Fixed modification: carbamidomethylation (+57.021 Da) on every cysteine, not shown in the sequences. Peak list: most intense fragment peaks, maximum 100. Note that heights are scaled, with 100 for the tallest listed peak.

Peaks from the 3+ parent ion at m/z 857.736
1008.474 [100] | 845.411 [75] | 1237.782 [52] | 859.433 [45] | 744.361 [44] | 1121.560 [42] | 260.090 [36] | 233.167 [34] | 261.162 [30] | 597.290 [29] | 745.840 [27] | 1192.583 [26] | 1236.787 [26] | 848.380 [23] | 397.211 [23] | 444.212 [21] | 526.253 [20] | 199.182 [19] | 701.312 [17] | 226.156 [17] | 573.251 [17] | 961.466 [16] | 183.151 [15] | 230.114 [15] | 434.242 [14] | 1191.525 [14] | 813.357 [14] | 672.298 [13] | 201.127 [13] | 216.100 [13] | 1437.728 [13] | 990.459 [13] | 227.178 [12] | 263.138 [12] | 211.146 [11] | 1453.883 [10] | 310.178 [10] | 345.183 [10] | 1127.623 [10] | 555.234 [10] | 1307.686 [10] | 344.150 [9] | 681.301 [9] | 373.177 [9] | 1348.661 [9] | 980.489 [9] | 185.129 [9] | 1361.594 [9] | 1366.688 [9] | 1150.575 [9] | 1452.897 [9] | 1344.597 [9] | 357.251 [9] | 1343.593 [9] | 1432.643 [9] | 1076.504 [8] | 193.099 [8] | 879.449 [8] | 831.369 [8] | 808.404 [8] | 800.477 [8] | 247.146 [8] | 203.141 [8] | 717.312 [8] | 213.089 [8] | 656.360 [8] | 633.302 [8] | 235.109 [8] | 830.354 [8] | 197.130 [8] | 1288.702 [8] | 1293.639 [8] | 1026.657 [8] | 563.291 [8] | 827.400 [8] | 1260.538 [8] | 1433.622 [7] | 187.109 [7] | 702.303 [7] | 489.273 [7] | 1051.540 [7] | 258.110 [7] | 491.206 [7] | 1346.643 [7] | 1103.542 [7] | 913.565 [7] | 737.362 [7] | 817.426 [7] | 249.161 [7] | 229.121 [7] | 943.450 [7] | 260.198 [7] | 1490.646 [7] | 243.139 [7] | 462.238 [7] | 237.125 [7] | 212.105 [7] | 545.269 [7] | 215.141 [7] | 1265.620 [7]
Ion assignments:
185.129 int LA
201.127 int DL-CO
229.121 int DL
230.114 int EQ-CO
233.167 int FL-CO
258.110 int EQ
260.090 b3
261.162 int FL
310.178 y2
344.150 int LDD
373.177 b4
397.211 y3
444.212 b5
526.253 y4
573.251 b6
597.290 y5
701.312 b7
744.361 y6
827.400 y7-H2O
845.411 y7
848.380 b8
943.450 b9-H2O
961.466 b9
990.459 y8-H2O
1008.474 y8
1076.504 b10
1103.542 y9-H2O
1121.560 y9
1191.525 b11
1192.583 y10
1260.538 b12-H2O
1293.639 y11
1361.594 b13-H2O
1432.643 b14-H2O
1433.622 b14-NH3
Plausible peptides:
1. SGDLAEQFLDDSTALYTFAESYK, almost certain
Share of listed intensity explained: 51%; Backbone bonds with an ion: 19 of 22; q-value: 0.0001; Organism: Homo sapiens; Observed mass: 2570.186 Da; Residues whose order the peaks leave open: S1-D3, Y22-K23

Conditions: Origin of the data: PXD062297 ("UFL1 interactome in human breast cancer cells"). The origin of the sample is Homo sapiens. Recorded for this sample: strain: MDA-MB-231; material: cells; genotype: stable expression of Flag-UFL1; treatment: MG132; anti-Flag pull-down of Flag-UFL1; time: 6 h MG132; extract: anti-Flag immunoprecipitate, in-gel tryptic digest. The sample was digested using trypsin. Instrument and fragmentation method: Q Exactive, HCD.